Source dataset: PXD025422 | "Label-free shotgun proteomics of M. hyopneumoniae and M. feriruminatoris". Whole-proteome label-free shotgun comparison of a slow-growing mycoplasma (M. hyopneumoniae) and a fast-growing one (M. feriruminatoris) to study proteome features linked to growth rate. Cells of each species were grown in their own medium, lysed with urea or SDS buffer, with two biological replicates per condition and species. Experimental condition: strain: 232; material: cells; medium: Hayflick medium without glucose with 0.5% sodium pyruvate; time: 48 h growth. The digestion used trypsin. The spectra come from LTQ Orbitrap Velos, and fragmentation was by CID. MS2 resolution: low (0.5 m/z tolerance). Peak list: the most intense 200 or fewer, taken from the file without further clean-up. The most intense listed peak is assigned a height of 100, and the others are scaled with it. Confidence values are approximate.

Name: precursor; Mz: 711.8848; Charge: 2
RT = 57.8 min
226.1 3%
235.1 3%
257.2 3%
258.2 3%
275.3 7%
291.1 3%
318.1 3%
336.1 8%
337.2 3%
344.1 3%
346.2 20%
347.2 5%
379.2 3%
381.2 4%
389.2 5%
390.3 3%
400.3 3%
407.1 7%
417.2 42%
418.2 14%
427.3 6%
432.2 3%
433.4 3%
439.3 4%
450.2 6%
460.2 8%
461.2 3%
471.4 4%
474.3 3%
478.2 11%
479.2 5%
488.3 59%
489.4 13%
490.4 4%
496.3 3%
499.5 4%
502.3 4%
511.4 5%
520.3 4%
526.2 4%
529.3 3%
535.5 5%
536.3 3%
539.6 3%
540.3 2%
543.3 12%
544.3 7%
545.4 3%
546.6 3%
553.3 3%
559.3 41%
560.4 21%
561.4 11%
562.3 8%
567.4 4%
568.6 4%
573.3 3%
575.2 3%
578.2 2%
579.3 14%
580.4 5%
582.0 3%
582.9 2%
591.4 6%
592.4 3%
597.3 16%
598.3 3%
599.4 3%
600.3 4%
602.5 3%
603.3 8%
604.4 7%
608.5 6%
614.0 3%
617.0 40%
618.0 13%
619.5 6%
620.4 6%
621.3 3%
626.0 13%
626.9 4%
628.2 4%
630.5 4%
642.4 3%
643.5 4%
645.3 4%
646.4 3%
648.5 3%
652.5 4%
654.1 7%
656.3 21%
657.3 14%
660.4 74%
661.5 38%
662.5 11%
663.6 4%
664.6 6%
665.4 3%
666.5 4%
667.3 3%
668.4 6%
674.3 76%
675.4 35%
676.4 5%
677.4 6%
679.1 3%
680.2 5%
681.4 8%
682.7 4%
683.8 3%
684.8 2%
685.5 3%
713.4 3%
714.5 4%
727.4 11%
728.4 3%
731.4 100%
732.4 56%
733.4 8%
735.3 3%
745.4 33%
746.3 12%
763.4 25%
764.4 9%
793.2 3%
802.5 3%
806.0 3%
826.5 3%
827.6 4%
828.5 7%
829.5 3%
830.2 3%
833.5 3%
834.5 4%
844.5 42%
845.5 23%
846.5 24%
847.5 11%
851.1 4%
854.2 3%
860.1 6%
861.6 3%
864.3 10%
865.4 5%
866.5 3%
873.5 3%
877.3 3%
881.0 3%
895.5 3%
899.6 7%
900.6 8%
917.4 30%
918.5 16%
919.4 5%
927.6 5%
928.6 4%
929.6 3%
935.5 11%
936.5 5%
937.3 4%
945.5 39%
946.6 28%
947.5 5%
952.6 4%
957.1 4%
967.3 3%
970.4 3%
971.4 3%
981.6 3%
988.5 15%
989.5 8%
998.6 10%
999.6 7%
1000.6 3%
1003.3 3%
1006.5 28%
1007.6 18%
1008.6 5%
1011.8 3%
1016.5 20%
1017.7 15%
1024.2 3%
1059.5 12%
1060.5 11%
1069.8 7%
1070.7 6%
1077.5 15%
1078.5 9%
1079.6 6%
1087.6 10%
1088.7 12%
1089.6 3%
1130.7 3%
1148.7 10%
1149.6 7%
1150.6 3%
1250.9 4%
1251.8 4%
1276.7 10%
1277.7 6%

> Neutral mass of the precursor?
1421.755 Da, i.e. (m/z − 1.00728) × 2.

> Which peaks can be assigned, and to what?
y2-H2O+: 257.2
b3-H2O+: 318.1
b3+: 336.1
y3+: 346.2
b4-H2O+: 389.2
b4+: 407.1
y4+: 417.2
y4+ 13C: 418.2
a5+: 450.2
b5-H2O+: 460.2
b5-H2O+ 13C: 461.2
b5+: 478.2
b5+ 13C: 479.2
y5+: 488.3
y5+ 13C: 489.4
y6+: 559.3
b6+: 579.3
b6+ 13C: 580.4
y13++: 626.0
y7+: 660.4
y7+ 13C: 661.5
b7-H2O+: 674.3
b7-H2O+ 13C: 675.4
y8+: 731.4
y8+ 13C: 732.4
b8-H2O+: 745.4
b8-H2O+ 13C: 746.3
b8+: 763.4
b8+ 13C: 764.4
y9-H2O+: 826.5
y9+: 844.5
y9+ 13C: 845.5
b9-H2O+: 846.5
b9-H2O+ 13C: 847.5
b9+: 864.3
b9+ 13C: 865.4
b10-H2O+: 917.4
b10-H2O+ 13C: 918.5
b10+: 935.5
b10+ 13C: 936.5
y10+: 945.5
y10+ 13C: 946.6
b11-H2O+: 988.5
b11-H2O+ 13C: 989.5
y11-H2O+: 998.6
b11+: 1006.5
b11+ 13C: 1007.6
y11+: 1016.5
y11+ 13C: 1017.7
b12-H2O+: 1059.5
b12+: 1077.5
b12+ 13C: 1078.5
y12+: 1087.6
b13+: 1148.7
b13+ 13C: 1149.6
b14+: 1276.7
b14+ 13C: 1277.7

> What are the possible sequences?
1) TAYAATLATAAAAQK - secure, 99%

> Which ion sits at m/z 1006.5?
That's b11+ at m/z 1006.5, in other words the first 11 residues (TAYAATLATAA), charge 1+.

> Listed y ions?
y3, y4, y5, y6, y7, y8, y9, y10, y11, y12 and y13.